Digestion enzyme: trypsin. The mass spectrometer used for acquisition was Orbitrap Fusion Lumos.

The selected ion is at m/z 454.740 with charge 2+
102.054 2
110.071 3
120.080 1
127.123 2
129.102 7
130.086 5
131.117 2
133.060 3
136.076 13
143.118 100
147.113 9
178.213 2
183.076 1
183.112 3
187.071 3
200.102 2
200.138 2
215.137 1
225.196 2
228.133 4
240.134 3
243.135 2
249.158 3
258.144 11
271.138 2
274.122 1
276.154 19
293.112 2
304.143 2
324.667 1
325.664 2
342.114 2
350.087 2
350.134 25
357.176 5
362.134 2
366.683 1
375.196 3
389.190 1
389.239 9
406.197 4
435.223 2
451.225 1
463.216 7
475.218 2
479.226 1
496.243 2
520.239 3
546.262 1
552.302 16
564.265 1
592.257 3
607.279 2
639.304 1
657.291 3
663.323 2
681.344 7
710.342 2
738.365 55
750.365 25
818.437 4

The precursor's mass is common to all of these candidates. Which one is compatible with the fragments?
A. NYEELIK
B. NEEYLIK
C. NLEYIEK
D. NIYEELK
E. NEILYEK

NLEYIEK, labeled C.

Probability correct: 99%
What each peak is:
  147.113 y1 +K
  276.154 y2 +E
  389.239 y3 +I
  552.302 y4 +Y
  681.344 y5 +E
  228.133 b2 +NL
  357.176 b3 +E
  520.239 b4 +Y
  129.102 y1-H2O
  130.086 y1-NH3
  258.144 y2-H2O
  200.138 a2
  406.197 internal-LEY
  102.054 imm E
  136.076 imm Y